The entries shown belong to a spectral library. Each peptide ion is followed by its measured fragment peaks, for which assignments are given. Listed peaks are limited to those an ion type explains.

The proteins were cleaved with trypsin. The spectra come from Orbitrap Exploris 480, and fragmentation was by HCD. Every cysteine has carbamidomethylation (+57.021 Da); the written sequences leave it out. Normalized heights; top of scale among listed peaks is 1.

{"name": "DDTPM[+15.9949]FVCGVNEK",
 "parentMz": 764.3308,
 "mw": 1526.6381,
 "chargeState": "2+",
 "m_z": [104.053, 120.080, 129.102, 133.043, 147.113, 231.061, 566.776, 598.775, 706.319, 805.388, 952.458, 1132.546, 1196.541],
 "int": [0.390, 0.135, 0.588, 0.137, 0.336, 0.164, 0.164, 1.000, 0.314, 0.216, 0.323, 0.146, 0.198],
 "ann": ["M immonium", "F immonium", "y1-H2O", "C(cam) immonium", "y1", "b2", "y10-CH4SO(2+)", "y10(2+)", "y6", "y7", "y8", "y10-CH4SO", "y10"]}
Confidence: good

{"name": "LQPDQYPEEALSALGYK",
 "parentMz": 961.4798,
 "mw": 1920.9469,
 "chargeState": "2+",
 "m_z": [101.071, 129.102, 136.076, 147.113, 213.087, 225.123, 242.150, 244.091, 341.145, 367.199, 504.208, 551.315, 589.306, 638.347, 745.351, 751.435, 822.472, 831.903, 832.396, 840.908, 895.934, 1080.556, 1177.608, 1340.671, 1583.759, 1680.818],
 "int": [0.044, 0.053, 0.052, 0.044, 0.069, 0.087, 0.250, 0.045, 0.398, 0.064, 0.266, 0.032, 0.044, 0.073, 0.066, 0.041, 0.057, 0.037, 0.067, 0.597, 0.045, 0.029, 1.000, 0.188, 0.029, 0.371],
 "ann": ["Q immonium", "y1-H2O", "Y immonium", "y1", "int(PD)", "b2-NH3", "b2", "int(DQ)", "int(QPD)", "y3", "int(PDQY)", "y5", "y11(2+)", "y6", "b6", "y7", "y8", "y15-H2O(2+)", "y15-NH3(2+)", "y15(2+)", "y16-H2O(2+)", "y10", "y11", "y12", "y14", "y15"]}
Confidence: firm